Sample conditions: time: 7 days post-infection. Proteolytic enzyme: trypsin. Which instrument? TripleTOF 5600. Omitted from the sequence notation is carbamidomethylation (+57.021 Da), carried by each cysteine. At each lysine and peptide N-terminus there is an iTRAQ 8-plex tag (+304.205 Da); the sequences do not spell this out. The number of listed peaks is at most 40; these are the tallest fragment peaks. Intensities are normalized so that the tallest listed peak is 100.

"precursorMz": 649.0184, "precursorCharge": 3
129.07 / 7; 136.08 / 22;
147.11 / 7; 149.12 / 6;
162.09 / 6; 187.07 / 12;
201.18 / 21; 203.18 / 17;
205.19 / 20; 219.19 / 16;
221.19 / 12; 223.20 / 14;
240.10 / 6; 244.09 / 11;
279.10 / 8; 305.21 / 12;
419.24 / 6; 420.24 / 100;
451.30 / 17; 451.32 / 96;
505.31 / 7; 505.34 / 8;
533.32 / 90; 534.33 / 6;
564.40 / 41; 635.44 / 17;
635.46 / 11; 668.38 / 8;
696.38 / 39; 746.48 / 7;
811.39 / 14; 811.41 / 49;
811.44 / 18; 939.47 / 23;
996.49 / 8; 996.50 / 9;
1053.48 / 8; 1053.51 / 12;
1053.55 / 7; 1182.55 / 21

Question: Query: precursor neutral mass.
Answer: Multiplying (m/z − 1.00728) by 3 gives a neutral mass of 1944.033 Da.

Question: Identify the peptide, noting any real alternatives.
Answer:
1. DIYDQGGEQAIK (secure)

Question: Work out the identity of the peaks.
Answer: 420.24 b1, 451.32 y1, 533.32 b2, 811.41 b4, 564.40 y2, 696.38 b3, 939.47 b5, 136.08 imm Y, 1182.55 b8, 635.44 y3, 187.07 internal GE, 1053.51 b7, 305.21 cleaved tag, 244.09 internal DQ, 668.38 a3, 279.10 internal YD, 996.49 b6

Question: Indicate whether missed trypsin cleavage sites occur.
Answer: No.